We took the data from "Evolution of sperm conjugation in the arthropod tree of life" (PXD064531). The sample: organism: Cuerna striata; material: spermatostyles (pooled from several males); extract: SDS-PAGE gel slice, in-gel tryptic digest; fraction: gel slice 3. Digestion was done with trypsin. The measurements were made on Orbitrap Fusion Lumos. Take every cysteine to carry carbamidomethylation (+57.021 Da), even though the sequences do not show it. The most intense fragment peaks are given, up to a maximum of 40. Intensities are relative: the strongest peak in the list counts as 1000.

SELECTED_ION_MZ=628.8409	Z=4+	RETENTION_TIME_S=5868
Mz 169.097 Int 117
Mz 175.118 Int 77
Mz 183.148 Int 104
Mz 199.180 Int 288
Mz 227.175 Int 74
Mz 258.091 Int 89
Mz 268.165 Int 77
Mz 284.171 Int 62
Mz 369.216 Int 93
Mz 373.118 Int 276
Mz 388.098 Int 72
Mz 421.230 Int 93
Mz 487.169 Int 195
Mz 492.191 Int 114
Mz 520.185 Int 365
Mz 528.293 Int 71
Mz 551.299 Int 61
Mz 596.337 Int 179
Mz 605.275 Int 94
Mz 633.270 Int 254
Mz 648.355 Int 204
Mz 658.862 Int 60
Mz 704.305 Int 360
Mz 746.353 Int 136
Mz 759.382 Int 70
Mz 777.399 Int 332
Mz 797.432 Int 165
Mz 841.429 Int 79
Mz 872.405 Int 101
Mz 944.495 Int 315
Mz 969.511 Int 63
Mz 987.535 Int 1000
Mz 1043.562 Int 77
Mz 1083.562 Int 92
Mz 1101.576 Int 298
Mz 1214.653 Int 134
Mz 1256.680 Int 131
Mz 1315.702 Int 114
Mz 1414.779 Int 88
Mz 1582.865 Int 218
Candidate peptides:
- LIPCDFIAPAVTLNPIEGGIHHK: 99%
Explained intensity: 76%
Bonds covered: 12 of 22
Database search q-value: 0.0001
From protein: Glucose-6-phosphate isomerase (g.34573, A0A1B6EI91)
Ion assignments:
m/z 284.171: y2
m/z 421.230: y3
m/z 648.355: y6
m/z 777.399: y7
m/z 987.535: y9
m/z 1101.576: y10
m/z 1214.653: y11
m/z 1315.702: y12
m/z 1414.779: y13
m/z 1582.865: y15
m/z 528.293: y15+++
m/z 227.175: b2
m/z 746.353: b6
m/z 759.382: y7-H2O
m/z 1083.562: y10-H2O
m/z 841.429: b7-H2O
m/z 199.180: a2
m/z 169.097: internal AP
m/z 258.091: internal PC
m/z 268.165: internal PAV
m/z 369.216: internal PAVT
m/z 373.118: internal PCD
m/z 520.185: internal PCDF
m/z 596.337: internal PAVTLN
m/z 633.270: internal PCDFI
m/z 704.305: internal PCDFIA